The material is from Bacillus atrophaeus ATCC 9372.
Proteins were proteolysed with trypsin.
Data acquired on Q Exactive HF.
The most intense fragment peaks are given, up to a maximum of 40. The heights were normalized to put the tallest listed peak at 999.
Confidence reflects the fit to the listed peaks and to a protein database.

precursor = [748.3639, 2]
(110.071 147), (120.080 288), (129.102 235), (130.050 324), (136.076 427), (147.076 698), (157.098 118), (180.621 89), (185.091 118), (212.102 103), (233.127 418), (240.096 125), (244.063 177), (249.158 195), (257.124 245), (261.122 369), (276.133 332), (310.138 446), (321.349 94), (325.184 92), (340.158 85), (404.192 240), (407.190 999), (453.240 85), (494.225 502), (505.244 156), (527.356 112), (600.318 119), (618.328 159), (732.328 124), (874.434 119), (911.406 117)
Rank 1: FQQTLQQQSPYQ
Assignment confidence: 99%
Modifications: none | Chemical formula: C66H98N18O22 | Calculated monoisotopic mass: 1494.7103 Da | Precursor mass error: +2.0 ppm | Intensity explained: 79% | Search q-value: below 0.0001 | Protein match: Spore coat protein (BATR1942_14360, A0ABN3ZF25)
Fragment ions: y3 407.19, y1 147.08, y4 494.23, y2 310.14, imm Y 136.08, internal-PY-CO 233.13, internal-PY 261.12, b2 276.13, y1-NH3 130.05, imm F 120.08, internal-QQ 257.12, b3 404.19, b5 618.33, b4 505.24, y6-H2O 732.33, b5-H2O 600.32, b7 874.43, internal-SP 185.09, internal-SP-CO 157.10